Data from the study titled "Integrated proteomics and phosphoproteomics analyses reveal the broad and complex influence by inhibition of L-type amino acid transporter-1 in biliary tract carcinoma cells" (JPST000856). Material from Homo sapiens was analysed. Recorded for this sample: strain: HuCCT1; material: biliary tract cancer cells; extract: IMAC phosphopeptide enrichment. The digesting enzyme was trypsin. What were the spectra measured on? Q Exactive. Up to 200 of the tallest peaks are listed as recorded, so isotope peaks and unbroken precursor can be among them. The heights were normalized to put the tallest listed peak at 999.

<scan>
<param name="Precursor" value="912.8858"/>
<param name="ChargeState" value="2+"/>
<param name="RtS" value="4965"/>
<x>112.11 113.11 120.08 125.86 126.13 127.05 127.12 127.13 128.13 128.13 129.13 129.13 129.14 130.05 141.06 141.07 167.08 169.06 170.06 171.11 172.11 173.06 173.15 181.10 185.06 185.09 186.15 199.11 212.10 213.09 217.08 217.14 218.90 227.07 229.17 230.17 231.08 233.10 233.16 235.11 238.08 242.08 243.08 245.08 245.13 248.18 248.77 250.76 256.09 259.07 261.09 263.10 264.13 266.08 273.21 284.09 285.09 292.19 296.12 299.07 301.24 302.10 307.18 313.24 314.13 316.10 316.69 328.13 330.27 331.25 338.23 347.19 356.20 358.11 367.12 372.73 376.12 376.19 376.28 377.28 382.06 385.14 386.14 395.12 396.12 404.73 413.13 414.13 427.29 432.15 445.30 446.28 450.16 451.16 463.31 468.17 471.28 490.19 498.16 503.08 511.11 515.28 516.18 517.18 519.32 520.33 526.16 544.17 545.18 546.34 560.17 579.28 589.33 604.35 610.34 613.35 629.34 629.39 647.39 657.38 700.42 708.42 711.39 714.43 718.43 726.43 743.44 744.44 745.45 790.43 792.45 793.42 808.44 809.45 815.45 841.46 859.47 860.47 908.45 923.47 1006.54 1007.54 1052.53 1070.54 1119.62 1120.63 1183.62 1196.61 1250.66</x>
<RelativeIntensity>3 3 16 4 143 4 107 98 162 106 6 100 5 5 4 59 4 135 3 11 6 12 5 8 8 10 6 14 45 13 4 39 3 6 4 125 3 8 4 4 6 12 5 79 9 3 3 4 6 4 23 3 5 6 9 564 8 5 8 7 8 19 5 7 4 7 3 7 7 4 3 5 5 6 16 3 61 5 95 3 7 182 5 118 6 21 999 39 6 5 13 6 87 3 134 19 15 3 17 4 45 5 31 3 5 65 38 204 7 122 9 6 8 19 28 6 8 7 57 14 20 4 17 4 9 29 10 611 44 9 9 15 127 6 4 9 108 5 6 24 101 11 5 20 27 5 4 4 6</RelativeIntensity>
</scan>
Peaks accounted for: 376.28 is y1 +K[TMT6plex], 463.31 is y2 +S, 610.34 is y3 +M[Oxidation], 711.39 is y4 +T, 808.44 is y5 +P, 923.47 is y6 +D, 1070.54 is y7 +F, 1183.62 is y8 +I, 382.06 is b3 +[Acetyl]-S[Phospho]GD, 511.11 is b4 +E, 445.30 is y2-H2O, 446.28 is y2-NH3, 546.34 is y3-CH4SO, 647.39 is y4-CH4SO, 744.44 is y5-CH4SO, 790.43 is y5-H2O, 859.47 is y6-CH4SO, 1006.54 is y7-CH4SO, 1052.53 is y7-H2O, 1119.62 is y8-CH4SO, 1250.66 is y9-CH4SO, 169.06 is b2-H3PO4, 284.09 is b3-H3PO4, 413.13 is b4-H3PO4, 544.17 is b5-H3PO4, 171.11 is int(PT-CO), 173.06 is int(GD), 181.10 is int(PT-H2O), 185.09 is int(DP-CO), 199.11 is int(PT), 213.09 is int(DP), 217.08 is int(DE-CO), 217.14 is int(MI-CO), 227.07 is int(DE-H2O), 233.10 is int(EM-CO), 235.11 is int(FD-CO), 243.08 is int(EM-H2O), 245.08 is int(DE), 245.13 is int(MI), 261.09 is int(EM), 263.10 is int(FD), 296.12 is int(DPT-H2O), 302.10 is int(GDE), 314.13 is int(DPT), 358.11 is int(DEM-H2O), 376.12 is int(DEM), 376.19 is int(IFD), 120.08 is imm(F), 230.17 is whole tag, 126.13 is reporter, 127.12 is reporter, 127.13 is reporter, 128.13 is reporter, 128.13 is reporter, 129.13 is reporter, 129.13 is reporter, 129.14 is reporter, 170.06 is b2-H3PO4 M+1, 285.09 is b3-H3PO4 M+1, 377.28 is y1 M+1, 414.13 is b4-H3PO4 M+1, 545.18 is b5-H3PO4 M+1, 745.45 is y5-CH4SO M+1, 809.45 is y5 M+1, 860.47 is y6-CH4SO M+1, 1007.54 is y7-CH4SO M+1, 1120.63 is y8-CH4SO M+1
Best match: [Acetyl]-S[Phospho]GDEMIFDPTM[Oxidation]SK[TMT6plex]
Certainty: 0.99
Alternative assignments: none in contention
Modified residues: acetylation on the N-terminus, phosphorylation on S1, oxidation on M11 and a TMT 6/10/11-plex tag on K13
Intensity explained: 81%
Bonds covered: 10 of 12
Protein match: Eukaryotic translation initiation factor 2 subunit 2 (EIF2S2, P20042)
Protein positions: 2-14
Taxon: Homo sapiens
Precursor neutral mass: 1823.757 Da
Order taken from the database: S1-D3